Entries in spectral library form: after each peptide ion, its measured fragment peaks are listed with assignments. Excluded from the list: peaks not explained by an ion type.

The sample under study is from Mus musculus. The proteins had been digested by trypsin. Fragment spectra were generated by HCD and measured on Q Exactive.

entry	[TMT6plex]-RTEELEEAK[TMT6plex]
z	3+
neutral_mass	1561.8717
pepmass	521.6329
m/z	RelativeIntensity	annotation
102.056	0.478	imm E
193.640	0.084	b1(2+)
215.140	0.086	internal EL-CO
224.161	0.061	y2(2+)
230.171	0.787	intact tag
231.098	0.077	internal TE
241.083	0.164	internal EE-H2O
243.135	0.081	internal EL
259.093	0.062	internal EE
308.685	0.448	b3(2+)
373.206	0.707	b4(2+)
376.276	0.865	y1
386.271	0.065	b1
429.749	0.164	b5(2+)
447.314	1.000	y2
470.292	0.105	b2-NH3
494.270	0.432	b6(2+)
515.631	0.078	prec-H2O(3+)
558.346	0.152	y3-H2O
558.791	0.317	b7(2+)
576.357	0.541	y3
594.310	0.091	b8(2+)
599.336	0.313	b3-NH3
616.360	0.119	b3
687.388	0.137	y4-H2O
705.397	0.481	y4
728.378	0.478	b4-NH3
745.406	0.188	b4
818.482	0.115	y5
841.463	0.155	b5-NH3
858.487	0.092	b5
959.536	0.065	a6
970.504	0.078	b6-NH3
987.533	0.107	b6
1116.578	0.102	b7
$$$$
Match probability: 99%